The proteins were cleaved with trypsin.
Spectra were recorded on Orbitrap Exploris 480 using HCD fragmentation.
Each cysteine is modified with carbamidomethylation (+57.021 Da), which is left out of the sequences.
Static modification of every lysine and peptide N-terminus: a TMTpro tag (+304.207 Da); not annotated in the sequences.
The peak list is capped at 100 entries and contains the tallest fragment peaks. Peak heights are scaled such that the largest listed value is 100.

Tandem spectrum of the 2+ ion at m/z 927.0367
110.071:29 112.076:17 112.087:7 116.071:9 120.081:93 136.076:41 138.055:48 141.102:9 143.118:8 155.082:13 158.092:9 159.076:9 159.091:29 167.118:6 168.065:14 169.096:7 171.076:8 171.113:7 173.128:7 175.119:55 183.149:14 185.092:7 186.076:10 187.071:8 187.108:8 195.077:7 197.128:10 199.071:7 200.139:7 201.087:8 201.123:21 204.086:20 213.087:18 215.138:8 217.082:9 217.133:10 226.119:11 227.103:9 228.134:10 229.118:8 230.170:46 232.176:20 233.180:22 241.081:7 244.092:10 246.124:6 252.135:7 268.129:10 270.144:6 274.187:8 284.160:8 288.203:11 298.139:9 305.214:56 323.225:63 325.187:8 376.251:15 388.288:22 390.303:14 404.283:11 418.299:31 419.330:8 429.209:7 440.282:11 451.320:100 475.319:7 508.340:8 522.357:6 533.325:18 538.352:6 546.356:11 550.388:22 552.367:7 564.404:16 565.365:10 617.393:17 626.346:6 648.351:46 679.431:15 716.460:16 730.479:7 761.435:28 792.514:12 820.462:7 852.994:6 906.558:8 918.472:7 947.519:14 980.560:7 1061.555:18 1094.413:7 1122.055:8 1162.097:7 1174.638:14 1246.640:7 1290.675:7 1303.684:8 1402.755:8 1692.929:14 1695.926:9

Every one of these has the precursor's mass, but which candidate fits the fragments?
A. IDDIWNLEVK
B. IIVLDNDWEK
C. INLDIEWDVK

Result: A, IDDIWNLEVK. A count of matched b and y ions gives 14 for A, 3 for B and 5 for C.

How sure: 99%
Interpreted peaks: {"imm. W": 159.091, "tag ion": 305.214, "a1": 390.303, "b1": 418.299, "y1": 451.320, "b2": 533.325, "y2": 550.388, "b3": 648.351, "y3": 679.431, "b4": 761.435, "y4": 792.514, "y5": 906.558, "b5": 947.519, "b6": 1061.555, "b7": 1174.638, "b8": 1303.684, "b9": 1402.755}